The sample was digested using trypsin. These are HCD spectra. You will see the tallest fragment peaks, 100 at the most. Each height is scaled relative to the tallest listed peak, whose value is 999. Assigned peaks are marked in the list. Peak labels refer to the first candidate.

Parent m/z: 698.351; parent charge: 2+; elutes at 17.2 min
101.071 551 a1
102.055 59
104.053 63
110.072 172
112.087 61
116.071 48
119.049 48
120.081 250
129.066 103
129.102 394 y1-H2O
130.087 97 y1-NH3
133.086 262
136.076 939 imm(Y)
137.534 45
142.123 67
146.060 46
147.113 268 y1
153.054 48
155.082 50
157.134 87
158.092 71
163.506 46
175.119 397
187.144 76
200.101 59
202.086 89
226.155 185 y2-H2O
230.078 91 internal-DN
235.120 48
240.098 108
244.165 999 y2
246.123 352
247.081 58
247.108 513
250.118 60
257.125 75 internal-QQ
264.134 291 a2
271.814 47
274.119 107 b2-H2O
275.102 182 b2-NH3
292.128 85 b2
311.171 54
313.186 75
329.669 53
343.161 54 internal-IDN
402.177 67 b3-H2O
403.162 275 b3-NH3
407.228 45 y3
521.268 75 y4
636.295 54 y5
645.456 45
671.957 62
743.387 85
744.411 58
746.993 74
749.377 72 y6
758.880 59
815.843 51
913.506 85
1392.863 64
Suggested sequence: QYQQVIDNYPK
How sure: very strong, 99%
Calculated mass: 1394.6830 Da; Explained intensity: 54%; Residues the ladder does not order: Q1-Y2, Q3-V5